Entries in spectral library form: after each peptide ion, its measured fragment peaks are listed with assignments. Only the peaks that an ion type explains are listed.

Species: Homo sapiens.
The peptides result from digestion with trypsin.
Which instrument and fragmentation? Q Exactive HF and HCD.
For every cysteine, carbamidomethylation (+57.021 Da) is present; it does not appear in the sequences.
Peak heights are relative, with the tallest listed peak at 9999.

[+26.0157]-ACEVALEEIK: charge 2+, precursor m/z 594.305
	129.1018 / 9999 = y_1-H2O
	130.0858 / 4167 = y_1-NH3
	133.0427 / 2021 = C(cam) immonium
	147.1123 / 5380 = y_1
	230.0952 / 4018 = a_2
	258.0904 / 1991 = b_2
	260.1965 / 1587 = y_2
	372.1769 / 1308 = internal LEE
	387.1312 / 1399 = b_3
	486.2005 / 1507 = b_4
	702.4017 / 1213 = y_6
Conf.: 0.90